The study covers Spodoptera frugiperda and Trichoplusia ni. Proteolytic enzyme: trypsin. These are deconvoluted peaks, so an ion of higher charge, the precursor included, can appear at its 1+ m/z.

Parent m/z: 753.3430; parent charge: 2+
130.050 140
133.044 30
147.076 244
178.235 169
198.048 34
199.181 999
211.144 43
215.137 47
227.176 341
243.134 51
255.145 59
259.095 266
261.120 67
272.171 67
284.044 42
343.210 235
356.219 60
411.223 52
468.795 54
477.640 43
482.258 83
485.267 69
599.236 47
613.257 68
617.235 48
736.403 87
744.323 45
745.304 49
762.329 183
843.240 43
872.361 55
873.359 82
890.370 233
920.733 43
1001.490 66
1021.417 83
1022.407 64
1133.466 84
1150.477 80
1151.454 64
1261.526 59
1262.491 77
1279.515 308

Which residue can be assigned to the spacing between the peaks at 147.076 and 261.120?
The spacing comes out at 114.044. That corresponds to asparagine (N), residue mass 114.043.

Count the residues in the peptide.
Peptide length = 12 residues.

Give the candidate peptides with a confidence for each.
- LIEEMQKEDENQ [99%]

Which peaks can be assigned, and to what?
y1-NH3 130.050; y1 147.076; a2 199.181; b2 227.176; internal IE 243.134; internal EE 259.095; y2 261.120; b3 356.219; b4 485.267; y6-H2O 744.323; y6-NH3 745.304; y6 762.329; y7-H2O 872.361; y7-NH3 873.359; y7 890.370; b8 1001.490; y8 1021.417; y9 1150.477; y10-NH3 1262.491; y10 1279.515

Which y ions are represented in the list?
y1, y2, y6, y7, y8, y9 and y10.

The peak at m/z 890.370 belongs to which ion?
m/z 890.370 is y7: the last 7 residues (QKEDENQ), charge 1+.

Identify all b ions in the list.
b2, b3, b4 and b8.